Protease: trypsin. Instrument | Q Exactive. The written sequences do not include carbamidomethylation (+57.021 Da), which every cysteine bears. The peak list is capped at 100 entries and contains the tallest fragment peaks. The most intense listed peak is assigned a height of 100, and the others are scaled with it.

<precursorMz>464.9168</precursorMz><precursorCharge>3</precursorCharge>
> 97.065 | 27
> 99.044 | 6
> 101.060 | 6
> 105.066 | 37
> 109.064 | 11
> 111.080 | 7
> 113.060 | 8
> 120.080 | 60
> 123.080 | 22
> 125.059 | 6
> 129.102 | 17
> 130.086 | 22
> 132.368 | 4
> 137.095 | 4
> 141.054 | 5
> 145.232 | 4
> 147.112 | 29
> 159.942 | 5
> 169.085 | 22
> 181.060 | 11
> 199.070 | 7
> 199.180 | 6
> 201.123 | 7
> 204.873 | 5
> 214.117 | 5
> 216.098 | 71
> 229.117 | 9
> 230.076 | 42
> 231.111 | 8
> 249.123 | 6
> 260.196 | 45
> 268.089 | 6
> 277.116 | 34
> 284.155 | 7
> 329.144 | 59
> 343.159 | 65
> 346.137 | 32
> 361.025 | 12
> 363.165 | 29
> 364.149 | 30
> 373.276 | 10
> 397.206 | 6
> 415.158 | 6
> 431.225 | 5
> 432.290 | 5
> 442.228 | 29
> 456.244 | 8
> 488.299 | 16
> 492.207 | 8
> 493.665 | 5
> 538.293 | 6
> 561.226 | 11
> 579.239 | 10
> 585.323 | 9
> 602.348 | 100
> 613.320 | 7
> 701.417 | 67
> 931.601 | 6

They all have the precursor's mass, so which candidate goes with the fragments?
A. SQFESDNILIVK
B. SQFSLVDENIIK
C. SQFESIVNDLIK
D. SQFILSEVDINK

Answer: C
Matched b and y ions stand at 5 for A, 5 for B, 9 for C and 3 for D.

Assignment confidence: firm
Fragment assignments: 147.112 is y1, 260.196 is y2, 373.276 is y3, 602.348 is y5, 701.417 is y6, 216.098 is b2, 363.165 is b3, 492.207 is b4, 579.239 is b5, 129.102 is y1-H2O, 130.086 is y1-NH3, 585.323 is y5-NH3, 199.070 is b2-NH3, 346.137 is b3-NH3, 561.226 is b5-H2O, 201.123 is int(SI), 214.117 is int(VN), 229.117 is int(DL), 230.076 is int(ND), 249.123 is int(FE-CO), 277.116 is int(FE), 329.144 is int(VND), 343.159 is int(NDL), 364.149 is int(FES), 442.228 is int(IVND), 456.244 is int(NDLI), 120.080 is immonium F